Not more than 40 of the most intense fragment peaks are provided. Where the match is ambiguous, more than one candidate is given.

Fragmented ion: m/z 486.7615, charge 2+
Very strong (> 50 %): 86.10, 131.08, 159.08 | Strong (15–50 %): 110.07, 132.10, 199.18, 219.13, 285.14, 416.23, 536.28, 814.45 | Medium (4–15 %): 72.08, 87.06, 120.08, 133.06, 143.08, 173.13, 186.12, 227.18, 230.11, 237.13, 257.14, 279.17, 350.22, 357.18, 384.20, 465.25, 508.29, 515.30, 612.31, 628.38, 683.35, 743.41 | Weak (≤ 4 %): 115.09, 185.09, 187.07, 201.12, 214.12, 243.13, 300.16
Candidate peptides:
#1 SAADLVHFL (99%)
Modified residues: none | Matched intensity: 76% | Backbone bonds with an ion: 7 of 8 | Protein match: Epidermal growth factor receptor kinase substrate 8 (EPS8, Q12929)
Explained peaks: 72.08 -> imm V; 86.10 -> imm L/I; 110.07 -> imm H; 115.09 -> int AA-CO; 120.08 -> imm F; 131.08 -> a2; 132.10 -> y1; 143.08 -> int AA; 159.08 -> b2; 187.07 -> int AD; 230.11 -> b3; 237.13 -> int VH; 257.14 -> int HF-CO; 279.17 -> y2; 285.14 -> int HF; 300.16 -> int ADL; 350.22 -> int LVH; 384.20 -> int VHF; 416.23 -> y3; 465.25 -> int DLVH; 515.30 -> y4; 628.38 -> y5; 743.41 -> y6; 814.45 -> y7

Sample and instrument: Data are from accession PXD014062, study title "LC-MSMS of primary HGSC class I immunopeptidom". The biological source of the sample is Homo sapiens. Recorded for this sample: material: ovarian tumor tissue; clinical group: high-grade serous ovarian carcinoma; extract: MHC class I immunoprecipitated peptides (W6/32). There was no protease digestion in this experiment. Instrument for these spectra: Q Exactive HF.